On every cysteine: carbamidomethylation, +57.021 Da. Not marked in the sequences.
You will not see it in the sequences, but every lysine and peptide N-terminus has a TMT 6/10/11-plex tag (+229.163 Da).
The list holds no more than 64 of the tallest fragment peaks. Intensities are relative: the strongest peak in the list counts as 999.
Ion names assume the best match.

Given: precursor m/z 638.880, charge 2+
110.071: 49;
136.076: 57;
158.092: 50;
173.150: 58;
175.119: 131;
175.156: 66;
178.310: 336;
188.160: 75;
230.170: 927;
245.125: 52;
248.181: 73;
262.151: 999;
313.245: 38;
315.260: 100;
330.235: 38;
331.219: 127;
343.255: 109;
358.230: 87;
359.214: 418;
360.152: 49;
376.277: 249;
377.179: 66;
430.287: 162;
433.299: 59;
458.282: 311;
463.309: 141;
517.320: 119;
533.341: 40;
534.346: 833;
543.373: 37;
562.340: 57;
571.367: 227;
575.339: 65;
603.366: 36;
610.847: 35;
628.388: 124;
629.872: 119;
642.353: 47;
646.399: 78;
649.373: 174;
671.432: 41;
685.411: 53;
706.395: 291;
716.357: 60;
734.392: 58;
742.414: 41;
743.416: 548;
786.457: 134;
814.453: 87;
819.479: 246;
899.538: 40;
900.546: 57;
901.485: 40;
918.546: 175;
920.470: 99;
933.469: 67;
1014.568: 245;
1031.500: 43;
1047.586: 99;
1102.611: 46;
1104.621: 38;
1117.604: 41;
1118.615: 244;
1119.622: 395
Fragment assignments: {"376.28": "y1 +K", "463.31": "y2 +S", "534.35": "y3 +A", "649.37": "y4 +N[Deamidated]", "706.40": "y5 +G", "819.48": "y6 +L", "918.55": "y7 +V", "359.21": "b1 +E", "458.28": "b2 +V", "571.37": "b3 +L", "628.39": "b4 +G", "743.42": "b5 +N[Deamidated]", "814.45": "b6 +A", "901.49": "b7 +S", "517.32": "y3-NH3", "331.22": "a1", "430.29": "a2", "543.37": "a3", "786.46": "a6", "629.87": "p-H2O^2", "230.17": "whole tag"}
Match: EVLGN[Deamidated]ASK, 99%
Modifications: deamidation on N5; Elemental formula: C50[13C]8H99N11[15N]2O18; Bonds covered: 7 of 7; Neutral mass: 1275.745 Da; Order not shown by the fragments: none

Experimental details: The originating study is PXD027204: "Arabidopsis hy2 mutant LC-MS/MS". The sample comes from Arabidopsis thaliana. Experimental condition: strain: Col-4; material: seedlings; genotype: wild type; medium: half-strength Murashige and Skoog, 1% sucrose, agar; fraction: 5. The protein sample was treated with trypsin for digestion. Acquisition: HCD on Orbitrap Fusion Lumos.